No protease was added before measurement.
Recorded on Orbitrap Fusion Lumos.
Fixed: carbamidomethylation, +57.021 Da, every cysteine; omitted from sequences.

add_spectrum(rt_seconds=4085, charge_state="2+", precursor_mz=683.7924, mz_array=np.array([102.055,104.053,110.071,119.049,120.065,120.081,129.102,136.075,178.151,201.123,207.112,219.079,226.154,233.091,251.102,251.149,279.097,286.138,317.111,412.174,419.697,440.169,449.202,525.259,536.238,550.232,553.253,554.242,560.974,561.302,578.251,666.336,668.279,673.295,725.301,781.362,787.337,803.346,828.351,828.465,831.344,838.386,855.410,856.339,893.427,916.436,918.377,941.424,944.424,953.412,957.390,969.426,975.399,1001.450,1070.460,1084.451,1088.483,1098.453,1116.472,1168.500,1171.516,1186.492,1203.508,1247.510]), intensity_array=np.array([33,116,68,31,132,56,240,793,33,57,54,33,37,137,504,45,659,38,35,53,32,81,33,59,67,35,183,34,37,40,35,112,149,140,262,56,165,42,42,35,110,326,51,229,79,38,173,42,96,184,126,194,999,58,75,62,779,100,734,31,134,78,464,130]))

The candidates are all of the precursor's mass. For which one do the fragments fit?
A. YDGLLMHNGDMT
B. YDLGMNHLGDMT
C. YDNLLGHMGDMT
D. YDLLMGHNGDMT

B fits best. Ion types: b and y; matched: 11 for A, 16 for B, 9 for C and 10 for D.

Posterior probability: 99%
Assigned peaks: y1 +T = 120.065, y2 +M = 251.102, y5 +LGD = 536.238, y6 +H = 673.295, y7 +N = 787.337, y8 +M = 918.377, y9 +G = 975.399, y10 +L = 1088.483, y11 +D = 1203.508, b2 +YD = 279.097, b4 +LG = 449.202, b7 +MNH = 831.344, b8 +L = 944.424, b9 +G = 1001.450, b10 +D = 1116.472, b11 +M = 1247.510, y1-H2O = 102.055, y9-H2O = 957.390, y11-NH3 = 1186.492, b10-NH3++ = 550.232, a7 = 803.346, a8 = 916.436, internal HL = 251.149, internal DLG = 286.138, internal GMNH = 440.169, immonium M = 104.053, immonium H = 110.071, immonium Y = 136.075